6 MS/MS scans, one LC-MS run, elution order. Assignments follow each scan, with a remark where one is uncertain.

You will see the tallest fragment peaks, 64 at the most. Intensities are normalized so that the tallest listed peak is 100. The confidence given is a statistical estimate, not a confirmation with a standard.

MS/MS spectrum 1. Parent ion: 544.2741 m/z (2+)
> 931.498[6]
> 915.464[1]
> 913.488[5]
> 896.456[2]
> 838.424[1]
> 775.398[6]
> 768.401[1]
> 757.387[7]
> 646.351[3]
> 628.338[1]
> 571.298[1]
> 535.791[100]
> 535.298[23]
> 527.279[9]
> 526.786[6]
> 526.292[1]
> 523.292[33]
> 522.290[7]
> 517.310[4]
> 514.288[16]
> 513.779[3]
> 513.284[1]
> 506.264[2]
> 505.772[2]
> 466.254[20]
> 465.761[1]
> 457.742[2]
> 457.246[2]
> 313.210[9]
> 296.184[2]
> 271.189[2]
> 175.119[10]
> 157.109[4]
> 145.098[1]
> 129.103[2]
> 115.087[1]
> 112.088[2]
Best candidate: none found

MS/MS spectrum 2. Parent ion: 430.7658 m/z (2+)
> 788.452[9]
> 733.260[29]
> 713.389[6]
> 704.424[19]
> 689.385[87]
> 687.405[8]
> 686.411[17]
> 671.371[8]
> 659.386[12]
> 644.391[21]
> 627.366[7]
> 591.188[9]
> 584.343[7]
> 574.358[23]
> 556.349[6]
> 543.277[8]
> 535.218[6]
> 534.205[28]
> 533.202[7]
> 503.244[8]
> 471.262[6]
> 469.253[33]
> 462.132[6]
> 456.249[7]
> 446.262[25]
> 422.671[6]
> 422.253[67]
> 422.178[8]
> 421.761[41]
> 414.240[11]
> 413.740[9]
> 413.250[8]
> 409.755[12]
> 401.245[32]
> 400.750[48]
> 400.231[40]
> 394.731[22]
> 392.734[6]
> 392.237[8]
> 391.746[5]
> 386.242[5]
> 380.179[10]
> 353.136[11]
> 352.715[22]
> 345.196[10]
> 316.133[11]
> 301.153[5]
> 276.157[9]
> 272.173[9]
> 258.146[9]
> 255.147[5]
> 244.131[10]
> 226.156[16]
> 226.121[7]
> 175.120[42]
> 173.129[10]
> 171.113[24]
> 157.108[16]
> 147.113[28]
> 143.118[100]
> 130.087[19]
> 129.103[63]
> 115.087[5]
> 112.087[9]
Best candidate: none found

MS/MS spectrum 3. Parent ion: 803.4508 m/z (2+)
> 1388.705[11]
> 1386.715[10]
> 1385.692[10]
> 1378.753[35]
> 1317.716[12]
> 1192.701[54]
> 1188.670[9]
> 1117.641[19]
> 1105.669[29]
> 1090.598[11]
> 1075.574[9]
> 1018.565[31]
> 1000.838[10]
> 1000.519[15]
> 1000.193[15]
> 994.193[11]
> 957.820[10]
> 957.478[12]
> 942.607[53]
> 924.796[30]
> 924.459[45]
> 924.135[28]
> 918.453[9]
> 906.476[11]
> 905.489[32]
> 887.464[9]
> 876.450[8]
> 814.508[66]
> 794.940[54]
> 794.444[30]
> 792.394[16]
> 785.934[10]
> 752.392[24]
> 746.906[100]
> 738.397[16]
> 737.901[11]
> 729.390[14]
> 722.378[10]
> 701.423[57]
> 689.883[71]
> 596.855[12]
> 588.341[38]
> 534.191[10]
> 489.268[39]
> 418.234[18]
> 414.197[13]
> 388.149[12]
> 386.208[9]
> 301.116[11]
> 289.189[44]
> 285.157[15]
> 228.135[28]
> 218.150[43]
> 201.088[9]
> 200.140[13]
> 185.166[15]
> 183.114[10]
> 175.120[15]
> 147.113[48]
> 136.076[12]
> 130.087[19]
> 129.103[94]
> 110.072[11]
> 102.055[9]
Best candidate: unknown

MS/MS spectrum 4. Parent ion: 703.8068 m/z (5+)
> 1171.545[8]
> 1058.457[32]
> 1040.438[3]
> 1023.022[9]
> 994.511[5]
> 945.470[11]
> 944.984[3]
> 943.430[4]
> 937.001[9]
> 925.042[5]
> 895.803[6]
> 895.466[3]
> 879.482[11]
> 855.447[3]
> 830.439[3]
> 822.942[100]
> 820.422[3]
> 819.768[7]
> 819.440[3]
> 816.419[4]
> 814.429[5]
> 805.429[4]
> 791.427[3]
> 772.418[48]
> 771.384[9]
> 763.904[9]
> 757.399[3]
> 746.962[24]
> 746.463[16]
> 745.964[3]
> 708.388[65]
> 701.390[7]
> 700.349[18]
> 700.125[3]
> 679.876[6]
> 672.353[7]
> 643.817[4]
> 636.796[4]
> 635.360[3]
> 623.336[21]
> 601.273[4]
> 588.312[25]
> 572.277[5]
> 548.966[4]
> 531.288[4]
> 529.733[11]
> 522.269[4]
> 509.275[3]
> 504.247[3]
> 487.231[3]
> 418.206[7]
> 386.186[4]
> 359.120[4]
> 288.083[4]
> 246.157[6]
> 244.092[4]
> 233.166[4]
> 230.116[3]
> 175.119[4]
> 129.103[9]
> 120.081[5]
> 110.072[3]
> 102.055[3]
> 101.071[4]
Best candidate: VLGLHDVGLLKPGYKADIILINLDQPHFYPR
ID confidence: unlikely
Fragment ions: y11++ 700.349; y3-NH3 418.206; F immonium 120.081; y6 816.419; y1 175.119; y10++ 643.817; Q immonium 101.071; H immonium 110.072; b8 791.427; b6 635.360
Probable second peptide in the scan: TFHTGGVAGDDITQGLPRVEELFEAR [z=4] - y2 246.157; b4 487.231; y4 522.269; b6 601.273; b10 943.430; b11 1058.457; b12 1171.545

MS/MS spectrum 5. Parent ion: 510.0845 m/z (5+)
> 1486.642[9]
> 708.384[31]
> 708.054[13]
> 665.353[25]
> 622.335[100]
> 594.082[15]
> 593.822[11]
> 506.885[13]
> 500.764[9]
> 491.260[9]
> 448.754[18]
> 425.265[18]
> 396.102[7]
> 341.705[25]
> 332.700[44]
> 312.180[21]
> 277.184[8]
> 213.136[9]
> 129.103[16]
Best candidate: no reliable match

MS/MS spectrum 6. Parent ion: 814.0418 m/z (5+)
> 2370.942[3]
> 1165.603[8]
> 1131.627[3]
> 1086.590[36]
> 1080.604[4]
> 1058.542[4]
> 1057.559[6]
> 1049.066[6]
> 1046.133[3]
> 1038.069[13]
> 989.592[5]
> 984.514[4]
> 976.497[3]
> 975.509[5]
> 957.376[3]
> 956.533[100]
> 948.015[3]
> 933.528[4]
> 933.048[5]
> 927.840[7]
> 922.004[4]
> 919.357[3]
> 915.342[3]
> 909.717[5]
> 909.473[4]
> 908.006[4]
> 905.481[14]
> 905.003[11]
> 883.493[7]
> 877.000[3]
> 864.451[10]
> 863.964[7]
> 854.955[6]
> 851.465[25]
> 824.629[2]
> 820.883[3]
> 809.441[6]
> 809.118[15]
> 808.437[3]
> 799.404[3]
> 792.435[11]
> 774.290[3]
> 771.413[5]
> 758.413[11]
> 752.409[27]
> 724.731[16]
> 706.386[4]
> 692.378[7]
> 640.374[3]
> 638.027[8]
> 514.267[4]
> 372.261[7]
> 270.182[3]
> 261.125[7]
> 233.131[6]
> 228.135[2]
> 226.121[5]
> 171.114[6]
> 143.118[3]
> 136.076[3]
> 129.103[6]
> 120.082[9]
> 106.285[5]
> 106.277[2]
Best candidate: VGLADLAGKWIATDLSDIIFGTPQPVVSEANMGVLDPKK
ID confidence: possible
Fragment ions: y17++ 905.003; y15++ 792.435; F immonium 120.082; y3 372.261; b17++ 863.964; a2 129.103; y20++ 1057.559; y20-NH3++ 1049.066; b17-H2O++ 854.955; y19-NH3++ 975.509; y9-NH3 984.514; b14++ 706.386; b3 270.182; b7 640.374

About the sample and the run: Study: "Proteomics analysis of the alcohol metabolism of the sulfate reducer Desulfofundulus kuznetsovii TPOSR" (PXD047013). Species of origin: Desulfofundulus sp. TPOSR. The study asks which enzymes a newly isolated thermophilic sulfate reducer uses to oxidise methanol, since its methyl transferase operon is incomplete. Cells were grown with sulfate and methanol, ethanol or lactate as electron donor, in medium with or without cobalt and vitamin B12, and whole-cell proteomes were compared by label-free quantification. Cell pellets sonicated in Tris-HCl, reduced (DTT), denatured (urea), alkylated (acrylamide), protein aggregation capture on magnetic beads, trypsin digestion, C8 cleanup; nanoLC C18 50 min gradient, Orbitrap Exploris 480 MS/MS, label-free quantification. Enzyme used for proteolysis: trypsin. Mass spectrometer Orbitrap Exploris 480, fragmentation HCD.